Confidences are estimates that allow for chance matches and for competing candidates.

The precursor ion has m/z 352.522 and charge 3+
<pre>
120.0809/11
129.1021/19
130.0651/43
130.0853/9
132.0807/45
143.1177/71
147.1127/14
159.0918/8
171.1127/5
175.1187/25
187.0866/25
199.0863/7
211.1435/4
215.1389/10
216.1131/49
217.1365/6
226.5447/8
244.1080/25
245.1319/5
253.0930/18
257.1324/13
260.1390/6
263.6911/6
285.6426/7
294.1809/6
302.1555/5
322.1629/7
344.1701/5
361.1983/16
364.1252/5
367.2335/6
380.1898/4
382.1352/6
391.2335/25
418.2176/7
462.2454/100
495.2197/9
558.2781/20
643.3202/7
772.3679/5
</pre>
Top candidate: GILEHDPFK (confidence 99%)
Modifications: none; Chemical formula: C49H74N12O14; Theoretical neutral mass: 1054.5447 Da; Explained intensity: 31%; Cleavages seen: 6 of 8; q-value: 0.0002; Measured neutral mass: 1054.544 Da; Stretches of unproven order: G1-I2, H5-D6
Ions assigned:
imm. F	120.0809
y1-H2O	129.1021
y1-NH3	130.0853
a2	143.1177
y1	147.1127
b2	171.1127
y2	294.1809
y5²⁺	322.1629
internal-EHD-H2O	364.1252
internal-LEH	380.1898
internal-EHD	382.1352
y3	391.2335
internal-LEHD	495.2197
y5	643.3202
y6	772.3679

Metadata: Taxon: Fervidobacterium pennivorans DSM 9078. The digesting enzyme was trypsin. Instrument: Orbitrap Exploris 480.